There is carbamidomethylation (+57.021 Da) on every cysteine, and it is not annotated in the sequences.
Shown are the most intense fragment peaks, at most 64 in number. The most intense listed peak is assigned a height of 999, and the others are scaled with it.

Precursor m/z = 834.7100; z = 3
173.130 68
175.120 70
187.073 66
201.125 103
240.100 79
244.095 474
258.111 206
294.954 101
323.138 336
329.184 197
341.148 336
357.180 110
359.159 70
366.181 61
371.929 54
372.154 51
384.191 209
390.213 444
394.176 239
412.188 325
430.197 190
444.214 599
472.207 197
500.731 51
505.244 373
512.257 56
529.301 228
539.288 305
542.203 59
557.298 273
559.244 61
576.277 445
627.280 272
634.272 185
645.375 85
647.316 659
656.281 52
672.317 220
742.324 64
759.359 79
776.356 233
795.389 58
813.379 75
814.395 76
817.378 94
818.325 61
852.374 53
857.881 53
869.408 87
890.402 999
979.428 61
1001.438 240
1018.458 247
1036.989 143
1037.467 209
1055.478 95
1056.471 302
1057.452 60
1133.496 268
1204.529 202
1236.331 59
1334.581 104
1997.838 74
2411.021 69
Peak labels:
175.120 y1
187.073 internal AD
240.100 b2-H2O
244.095 internal DQ
258.111 b2
341.148 b3-H2O
357.180 internal GADI
359.159 b3
372.154 internal QGAD
384.191 internal PTGQ
390.213 y3
412.188 b4-H2O
430.197 b4
500.731 y10-H2O 2+
505.244 y4
576.277 y5
647.316 y6
776.356 y7
813.379 b8
890.402 y9
979.428 y20-H2O 2+
1001.438 y10-NH3
1018.458 y10
1056.471 b11
1133.496 y11
1204.529 y12
Peptide call: EQTAPTGQGADIEADQGGEAADSQR
Posterior probability: 0.99
Also possible: -
Elemental formula: C98H156N32O45
Precursor error: +7.2 ppm
Share of listed intensity explained: 57%
Cleavages seen: 15 of 24
Protein: Coiled-coil domain-containing protein 8 (CCDC8, Q9H0W5)
Stretches of unproven order: E1-Q2, P5-Q8, G9-D11, I12-E13, S23-Q24

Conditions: Species of origin: Homo sapiens. Proteolysis was carried out with trypsin. Peptides were fragmented with HCD.